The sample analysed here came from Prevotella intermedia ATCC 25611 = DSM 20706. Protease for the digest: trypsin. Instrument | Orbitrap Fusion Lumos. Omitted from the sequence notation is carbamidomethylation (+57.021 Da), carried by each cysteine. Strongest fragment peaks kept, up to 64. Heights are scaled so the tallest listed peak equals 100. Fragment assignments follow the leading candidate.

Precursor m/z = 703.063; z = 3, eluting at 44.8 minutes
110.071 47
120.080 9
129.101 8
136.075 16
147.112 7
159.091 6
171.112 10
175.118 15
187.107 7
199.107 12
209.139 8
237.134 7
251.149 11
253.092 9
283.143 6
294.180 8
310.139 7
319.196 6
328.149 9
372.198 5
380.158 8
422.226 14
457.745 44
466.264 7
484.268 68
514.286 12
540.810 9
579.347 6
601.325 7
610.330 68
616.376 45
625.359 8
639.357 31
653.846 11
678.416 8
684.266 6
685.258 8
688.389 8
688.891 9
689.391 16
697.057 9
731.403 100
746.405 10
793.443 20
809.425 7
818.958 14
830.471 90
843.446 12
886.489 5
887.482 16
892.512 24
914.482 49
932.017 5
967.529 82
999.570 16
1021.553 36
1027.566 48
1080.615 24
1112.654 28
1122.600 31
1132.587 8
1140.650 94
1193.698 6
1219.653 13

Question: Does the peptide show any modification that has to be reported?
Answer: Modifications to report: none.

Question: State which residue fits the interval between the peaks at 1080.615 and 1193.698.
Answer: They sit 113.083 apart, and that matches leucine or isoleucine (L/I) (residue mass 113.084).

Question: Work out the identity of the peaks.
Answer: 731.403 y7, 1140.650 b11, 830.471 y8, 967.529 y9, 484.268 y9(2+), 914.482 b9, 1027.566 b10, 110.071 Imm-H, 616.376 y6, 457.745 b9(2+), 639.357 b12(2+), 1112.654 a11, 1080.615 y10, 999.570 a10, 175.118 y1, 422.226 b8(2+), 818.958 y16(2+), 514.286 b10(2+), 843.446 b8, 251.149 internal LH, 746.405 b14(2+), 120.080 Imm-F, 697.057 parent-18(3+), 688.891 b13(2+), 540.810 y10(2+), 688.389 y14-17(2+), 209.139 internal HV-28, 809.425 b16-18(2+), 237.134 internal HV, 1193.698 y11, 886.489 a9, 372.198 b3

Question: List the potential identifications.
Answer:
1) TNRVPFGAALLHVDGSLLAR (99%)
Further peaks fit a co-eluting peptide: VSPTEVDVIFTAK/2 at m/z 703.38, with 147.112 y1, 187.107 b2, 319.196 y3, 466.264 y4, 579.347 y5, 678.416 y6, 793.443 y7, 892.512 y8, 1021.553 y9, 1122.600 y10, 1219.653 y11